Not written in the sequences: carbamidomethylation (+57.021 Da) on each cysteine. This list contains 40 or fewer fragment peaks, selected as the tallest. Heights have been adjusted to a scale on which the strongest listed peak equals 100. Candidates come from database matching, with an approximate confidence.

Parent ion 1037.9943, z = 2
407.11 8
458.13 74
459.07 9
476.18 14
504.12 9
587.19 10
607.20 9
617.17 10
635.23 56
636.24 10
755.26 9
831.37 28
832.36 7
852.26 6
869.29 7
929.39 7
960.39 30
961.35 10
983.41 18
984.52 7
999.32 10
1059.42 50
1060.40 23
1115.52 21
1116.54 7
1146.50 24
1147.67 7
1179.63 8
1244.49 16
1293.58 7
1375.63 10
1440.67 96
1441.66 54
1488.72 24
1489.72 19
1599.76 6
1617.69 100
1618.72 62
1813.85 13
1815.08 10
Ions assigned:
- y_4, 458.13
- y_5, 587.19
- y_9, 929.39
- y_11, 1115.52
- y_12, 1244.49
- y_14, 1440.67
- b_3, 407.11
- b_5, 635.23
- b_7, 831.37
- b_8, 960.39
- b_9, 1059.42
- b_10, 1146.50
- b_13, 1375.63
- b_14, 1488.72
- b_15, 1617.69
- b_17, 1813.85
- y_10-NH3, 999.32
- b_4-H2O, 504.12
- b_5-H2O, 617.17
- b_15-H2O, 1599.76
- a_5, 607.20
- y_4 iso1, 459.07
- b_5 iso1, 636.24
- b_7 iso1, 832.36
- b_8 iso1, 961.35
- b_9 iso1, 1060.40
- y_11 iso1, 1116.54
- b_10 iso1, 1147.67
- y_14 iso1, 1441.66
- b_14 iso1, 1489.72
- b_15 iso1, 1618.72
Sequence: KYDDIPVEVSGGDIEPVNE
Reliability: confident
Chemical formula: C90H139N21O35 | Mass error: -0.1 ppm | Protein match: ATP-dependent RNA helicase ded1 (ded1, O13370) | Precursor neutral mass: 2073.974 Da | Residues whose order the peaks leave open: K1-D3, D4-I5, P6-V7, G11-D13, P16-V17, N18-E19

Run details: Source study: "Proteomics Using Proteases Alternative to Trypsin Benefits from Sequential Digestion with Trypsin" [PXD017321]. The sample comes from Schizosaccharomyces pombe OY26. Conditions of this sample: strain: oy26; material: whole cell lysate; extract: in-gel digest with GluC. The peptides result from digestion with Glu-C. Fragmentation was carried out by CID, with LTQ Orbitrap Elite as the instrument. Expect fragment mass errors of up to 0.5 m/z.